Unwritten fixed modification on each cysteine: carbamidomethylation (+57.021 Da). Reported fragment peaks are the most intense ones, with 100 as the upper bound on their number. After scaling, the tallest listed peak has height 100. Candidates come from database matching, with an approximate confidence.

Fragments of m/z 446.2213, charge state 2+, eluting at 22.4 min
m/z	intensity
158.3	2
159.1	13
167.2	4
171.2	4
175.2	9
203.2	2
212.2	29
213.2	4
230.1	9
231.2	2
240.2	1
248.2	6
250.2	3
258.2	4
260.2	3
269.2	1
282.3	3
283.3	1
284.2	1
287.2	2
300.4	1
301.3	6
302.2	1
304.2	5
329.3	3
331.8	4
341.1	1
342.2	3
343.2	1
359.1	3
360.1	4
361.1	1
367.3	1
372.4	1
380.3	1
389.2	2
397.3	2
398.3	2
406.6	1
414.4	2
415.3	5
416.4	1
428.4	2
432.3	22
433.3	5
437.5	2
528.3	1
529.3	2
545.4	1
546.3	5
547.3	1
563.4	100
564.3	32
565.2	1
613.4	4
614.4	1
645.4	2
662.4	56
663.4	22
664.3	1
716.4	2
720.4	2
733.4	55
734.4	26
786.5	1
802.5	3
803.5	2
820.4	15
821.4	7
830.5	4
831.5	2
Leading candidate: ASAVMQER [confident, 99%]
Formula: C35H62N12O13S; Mass error: +0.1 ppm; Explained intensity: 82%; Bonds covered: 7 of 7; Neutral mass: 890.428 Da
Labelled peaks:
159.1	b2+
175.2	y1+
212.2	b3-H2O+
230.1	b3+
282.3	y4++
287.2	y2-NH3+
304.2	y2+
329.3	b4+
331.8	y5++
414.4	y3-H2O+
415.3	y3-NH3+
416.4	y3-NH3+ iso1
432.3	y3+
433.3	y3+ iso1
546.3	y4-NH3+
547.3	y4-NH3+ iso1
563.4	y4+
564.3	y4+ iso1
645.4	y5-NH3+
662.4	y5+
663.4	y5+ iso1
733.4	y6+
734.4	y6+ iso1
802.5	y7-H2O+
820.4	y7+
821.4	y7+ iso1

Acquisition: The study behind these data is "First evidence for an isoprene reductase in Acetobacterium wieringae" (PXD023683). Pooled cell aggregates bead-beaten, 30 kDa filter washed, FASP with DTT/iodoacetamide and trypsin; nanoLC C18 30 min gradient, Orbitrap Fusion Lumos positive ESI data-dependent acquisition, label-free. Recorded for this sample: organism: enrichment culture (Acetobacterium wieringae and Comamonas sp.); material: cells; medium: H2/bicarbonate minimal medium; treatment: isoprene; time: 10 days. Proteins were subjected to digestion with trypsin. Instrument: Orbitrap Fusion Lumos; fragmentation: HCD. The fragment scans are low resolution (about ±0.5 m/z).